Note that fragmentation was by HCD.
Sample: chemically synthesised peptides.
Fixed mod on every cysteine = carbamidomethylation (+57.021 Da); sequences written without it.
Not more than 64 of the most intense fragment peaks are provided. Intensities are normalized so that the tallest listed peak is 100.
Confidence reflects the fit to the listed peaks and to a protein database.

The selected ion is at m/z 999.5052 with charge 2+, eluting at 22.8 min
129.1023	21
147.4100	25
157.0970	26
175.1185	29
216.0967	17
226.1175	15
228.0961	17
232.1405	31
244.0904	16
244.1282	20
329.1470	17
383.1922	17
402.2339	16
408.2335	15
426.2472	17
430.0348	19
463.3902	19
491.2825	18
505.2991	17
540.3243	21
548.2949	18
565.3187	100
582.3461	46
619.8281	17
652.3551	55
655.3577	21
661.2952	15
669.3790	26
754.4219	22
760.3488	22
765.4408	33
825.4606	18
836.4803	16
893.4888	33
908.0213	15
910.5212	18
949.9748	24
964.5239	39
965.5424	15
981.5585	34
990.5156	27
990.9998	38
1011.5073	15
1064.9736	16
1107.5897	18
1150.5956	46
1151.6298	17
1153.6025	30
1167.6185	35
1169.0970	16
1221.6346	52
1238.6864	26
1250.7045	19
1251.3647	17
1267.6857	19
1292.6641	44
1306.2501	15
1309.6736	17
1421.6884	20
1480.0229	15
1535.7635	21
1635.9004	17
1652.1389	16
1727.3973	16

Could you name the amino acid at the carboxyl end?
Arginine, symbol R.

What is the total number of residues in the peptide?
Number of residues: 21.

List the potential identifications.
VGSTTNEAAGEAGAISPPRGR
Estimated probability: 0.99

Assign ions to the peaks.
175.1185 is y1, 232.1405 is y2, 582.3461 is y5, 669.3790 is y6, 910.5212 is y9, 981.5585 is y10, 491.2825 is y10^2, 1167.6185 is y12, 619.8281 is y13^2, 655.3577 is y14^2, 949.9748 is y20^2, 157.0970 is b2, 244.1282 is b3, 760.3488 is b8, 565.3187 is y5-NH3, 652.3551 is y6-NH3, 765.4408 is y7-NH3, 836.4803 is y8-NH3, 893.4888 is y9-NH3, 964.5239 is y10-NH3, 1150.5956 is y12-NH3, 1221.6346 is y13-NH3, 1292.6641 is y14-NH3, 1535.7635 is y16-NH3, 226.1175 is b3-H2O, 129.1023 is a2, 990.9998 is prec-NH3^2, 216.0967 is internal TN, 244.0904 is internal NE, 329.1470 is internal EAAG, 408.2335 is internal PPRG

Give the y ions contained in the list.
y1, y2, y5, y6, y9, y10, y12, y13, y14 and y20.

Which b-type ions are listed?
b2, b3 and b8.